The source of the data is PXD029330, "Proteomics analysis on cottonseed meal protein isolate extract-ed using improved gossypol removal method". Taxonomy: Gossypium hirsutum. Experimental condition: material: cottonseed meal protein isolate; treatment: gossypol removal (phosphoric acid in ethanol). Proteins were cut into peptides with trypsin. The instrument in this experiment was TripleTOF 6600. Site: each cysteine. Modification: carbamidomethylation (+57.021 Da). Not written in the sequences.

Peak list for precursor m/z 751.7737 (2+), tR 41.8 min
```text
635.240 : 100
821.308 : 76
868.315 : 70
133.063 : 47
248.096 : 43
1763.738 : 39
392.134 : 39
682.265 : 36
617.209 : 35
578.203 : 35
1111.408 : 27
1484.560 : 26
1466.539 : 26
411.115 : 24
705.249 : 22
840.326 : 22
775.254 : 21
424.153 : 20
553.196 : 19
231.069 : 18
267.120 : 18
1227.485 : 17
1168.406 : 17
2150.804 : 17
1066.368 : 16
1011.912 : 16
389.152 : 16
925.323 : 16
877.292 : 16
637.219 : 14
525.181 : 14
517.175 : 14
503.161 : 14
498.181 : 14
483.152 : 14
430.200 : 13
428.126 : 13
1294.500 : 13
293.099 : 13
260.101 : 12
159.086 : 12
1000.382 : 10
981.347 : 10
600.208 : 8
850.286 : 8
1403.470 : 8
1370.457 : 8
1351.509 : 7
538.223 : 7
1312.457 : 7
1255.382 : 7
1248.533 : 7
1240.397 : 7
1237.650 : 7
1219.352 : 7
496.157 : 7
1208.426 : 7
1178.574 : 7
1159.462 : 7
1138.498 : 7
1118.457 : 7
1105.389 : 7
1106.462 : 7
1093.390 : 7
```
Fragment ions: y1 = 133.063; a2 = 267.120; y4 = 392.134; b3 = 424.153; b4 = 553.196; y6 = 578.203; y7-H2O = 617.209; y8 = 821.308; a6 = 840.326; b6 = 868.315; b7 = 925.323; b9-H2O = 1093.390; b9 = 1111.408; b10 = 1168.406; y11 = 1208.426; b12 = 1370.457
Proposed peptides:
  YMEEEWGGEGSDN | 99%
Chemical formula: C62H83N15O27S | Monoisotopic mass: 1501.5304 Da | Cleavages seen: 9 of 12 | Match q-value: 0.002 | From protein: 2S albumin storage protein (Mat5-D, Q39787) | Protein positions: 52-64 | Organism: Gossypium hirsutum | Measured neutral mass: 1501.533 Da | Peptide ends: one end was not made by the enzyme | Order not fixed by the main ion series: Y1-M2, G8-E9, S11-D12